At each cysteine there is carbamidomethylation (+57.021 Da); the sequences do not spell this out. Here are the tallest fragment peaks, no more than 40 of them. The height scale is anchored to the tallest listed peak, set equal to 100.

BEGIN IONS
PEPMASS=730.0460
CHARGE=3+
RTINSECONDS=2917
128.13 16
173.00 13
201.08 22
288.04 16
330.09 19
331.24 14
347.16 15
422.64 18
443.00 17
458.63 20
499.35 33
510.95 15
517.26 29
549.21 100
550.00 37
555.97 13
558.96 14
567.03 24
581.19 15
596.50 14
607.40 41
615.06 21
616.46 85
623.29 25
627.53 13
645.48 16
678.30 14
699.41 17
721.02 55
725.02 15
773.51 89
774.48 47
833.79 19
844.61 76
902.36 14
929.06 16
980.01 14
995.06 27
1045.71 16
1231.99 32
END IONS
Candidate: VTSGNRSEALTDLAGAQGIEAK
Chance of being right: 0.99
Mods: none
Chemical formula: C90H154N28O35
Calculated mass: 2187.1131 Da
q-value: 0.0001
Precursor neutral mass: 2187.116 Da
Explained peaks:
ion	m/z
y8	773.51
b12^2+	616.46
y9	844.61
y8 isotope	774.48
b12-H2O^2+	607.40
y5-H2O or b10-H2O^2+	499.35
y5	517.26
b2	201.08
y7-NH3 or b14-H2O^2+	699.41
y6	645.48
b3	288.04
y3	347.16
b9	902.36
b11^2+	558.96
y6-H2O	627.53

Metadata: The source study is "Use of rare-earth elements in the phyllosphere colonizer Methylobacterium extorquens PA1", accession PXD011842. Sample species: Methylorubrum extorquens PA1. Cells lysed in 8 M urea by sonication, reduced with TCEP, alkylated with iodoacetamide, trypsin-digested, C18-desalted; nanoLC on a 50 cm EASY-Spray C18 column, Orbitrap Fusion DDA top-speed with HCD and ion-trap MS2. Digestion enzyme: trypsin. The instrument in this experiment was Orbitrap Fusion; ions were fragmented by HCD. Fragments were measured at unit resolution, so match them within 0.5 m/z.